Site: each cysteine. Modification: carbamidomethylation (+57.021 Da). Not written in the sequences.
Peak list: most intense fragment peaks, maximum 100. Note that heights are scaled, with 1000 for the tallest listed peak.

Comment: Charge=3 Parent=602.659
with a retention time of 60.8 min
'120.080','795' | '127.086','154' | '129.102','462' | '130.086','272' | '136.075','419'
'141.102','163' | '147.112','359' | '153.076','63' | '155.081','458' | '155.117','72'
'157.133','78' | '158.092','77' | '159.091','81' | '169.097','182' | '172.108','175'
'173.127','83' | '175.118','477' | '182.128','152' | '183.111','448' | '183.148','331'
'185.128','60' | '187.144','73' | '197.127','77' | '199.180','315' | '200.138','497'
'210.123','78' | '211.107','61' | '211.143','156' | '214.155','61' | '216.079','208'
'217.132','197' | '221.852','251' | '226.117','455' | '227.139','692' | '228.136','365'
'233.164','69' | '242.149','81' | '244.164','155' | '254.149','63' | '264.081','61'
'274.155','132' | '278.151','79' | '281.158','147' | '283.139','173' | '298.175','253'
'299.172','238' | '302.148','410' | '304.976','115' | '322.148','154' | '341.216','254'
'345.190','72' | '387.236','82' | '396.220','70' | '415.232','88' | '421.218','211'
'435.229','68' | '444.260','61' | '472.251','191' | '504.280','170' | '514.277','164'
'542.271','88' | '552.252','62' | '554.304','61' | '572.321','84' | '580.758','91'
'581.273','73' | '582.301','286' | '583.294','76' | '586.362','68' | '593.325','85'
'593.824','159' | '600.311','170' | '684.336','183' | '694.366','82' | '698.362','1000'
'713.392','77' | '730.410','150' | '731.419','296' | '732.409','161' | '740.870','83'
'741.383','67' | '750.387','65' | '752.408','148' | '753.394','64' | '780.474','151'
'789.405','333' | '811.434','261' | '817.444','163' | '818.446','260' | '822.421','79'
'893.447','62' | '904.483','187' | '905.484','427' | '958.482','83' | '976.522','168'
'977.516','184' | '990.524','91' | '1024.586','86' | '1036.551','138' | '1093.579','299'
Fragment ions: 147.11 y(1) +K | 278.15 y(2) +M | 514.28 y(4) +HV | 698.36 y(6) +PS | 811.43 y(7) +L | 1036.55 y(9) +PQ | 1093.58 y(10) +G | 228.14 b(2) +QV | 299.17 b(3) +A | 396.22 b(4) +P | 600.31 b(6) +GF | 713.39 b(7) +I | 129.10 y(1)-H2O | 130.09 y(1)-NH3 | 210.12 b(2)-H2O | 211.11 b(2)-NH3 | 281.16 b(3)-H2O | 435.23 b(5)-H2O | 582.30 b(6)-H2O | 583.29 b(6)-NH3 | 752.41 b(8)-H2O | 753.39 b(8)-NH3 | 977.52 b(10)-H2O | 200.14 a(2) | 226.12 int. APG | 283.14 int. GPQ | 298.18 int. LPS | 302.15 int. PGF | 322.15 int. PSH | 415.23 int. PGFI | 421.22 int. PSHV | 472.25 int. PGFIG | 120.08 immonium F
Sequences that fit: {"QVAPGFIGPQLPSHVMK": "confident"}
Calculated mass: 1804.9658 Da
Cleavages seen: 11 of 16
Source protein: Ubiquitin carboxyl-terminal hydrolase 42 (Usp42, B2RQC2)
Protein positions: 445-461
Taxon: Mus musculus
Order not fixed by the main ion series: Q1-V2, G5-F6, P9-Q10, P12-S13, H14-V15

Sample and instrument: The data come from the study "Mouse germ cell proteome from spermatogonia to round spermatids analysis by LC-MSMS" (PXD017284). This sample is of Mus musculus origin. Sample details: material: male germ cells; fraction: fraction 5. Digestion protease: trypsin. Spectra from Q Exactive HF, fragmentation method HCD.